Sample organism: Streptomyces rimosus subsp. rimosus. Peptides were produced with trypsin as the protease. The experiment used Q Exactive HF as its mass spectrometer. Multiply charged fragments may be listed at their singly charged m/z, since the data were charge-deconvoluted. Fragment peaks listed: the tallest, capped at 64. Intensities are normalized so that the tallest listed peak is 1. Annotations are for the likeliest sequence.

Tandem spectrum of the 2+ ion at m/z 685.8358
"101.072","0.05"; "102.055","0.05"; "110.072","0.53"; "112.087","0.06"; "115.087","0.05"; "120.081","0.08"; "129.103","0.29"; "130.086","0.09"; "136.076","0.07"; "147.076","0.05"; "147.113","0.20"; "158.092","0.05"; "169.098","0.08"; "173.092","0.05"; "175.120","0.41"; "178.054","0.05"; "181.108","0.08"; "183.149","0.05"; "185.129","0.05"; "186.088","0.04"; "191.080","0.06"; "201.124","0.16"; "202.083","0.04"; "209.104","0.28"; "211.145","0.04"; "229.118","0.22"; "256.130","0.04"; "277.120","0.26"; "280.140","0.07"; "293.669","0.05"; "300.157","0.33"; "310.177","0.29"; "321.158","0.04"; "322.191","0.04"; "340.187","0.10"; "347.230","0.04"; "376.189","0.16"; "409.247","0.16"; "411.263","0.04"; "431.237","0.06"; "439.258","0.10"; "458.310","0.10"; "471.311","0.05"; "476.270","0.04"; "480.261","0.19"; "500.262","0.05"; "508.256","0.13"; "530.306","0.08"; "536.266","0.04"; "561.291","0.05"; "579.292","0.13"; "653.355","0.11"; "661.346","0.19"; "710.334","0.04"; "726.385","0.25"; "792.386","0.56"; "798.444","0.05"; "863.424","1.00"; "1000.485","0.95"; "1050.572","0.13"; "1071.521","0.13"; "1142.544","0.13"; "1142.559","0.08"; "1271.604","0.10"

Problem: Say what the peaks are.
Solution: 863.424 [y8], 1000.485 [y9], 792.386 [y7], 110.072 [immonium H], 175.120 [y1], 300.157 [b3], 209.104 [internal AH], 229.118 [b2], 480.261 [a5], 661.346 [y6], 201.124 [a2], 508.256 [b5], 579.292 [b6], 1071.521 [y10], 1271.604 [y12], 181.108 [internal AH-CO], 1142.559 [y11], 530.306 [y5], 280.140 [internal AAH], 431.237 [y4], 112.087 [immonium R-NH3], 158.092 [y1-NH3], 102.055 [immonium E], 536.266 [y10^2+], 710.334 [b7], 186.088 [internal NA]

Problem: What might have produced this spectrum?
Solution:
#1 VEAAHAMMVNAAR, very high, 99%

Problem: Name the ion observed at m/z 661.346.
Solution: The m/z 661.346 peak is y6, meaning the last 6 residues (MVNAAR), charge 1+.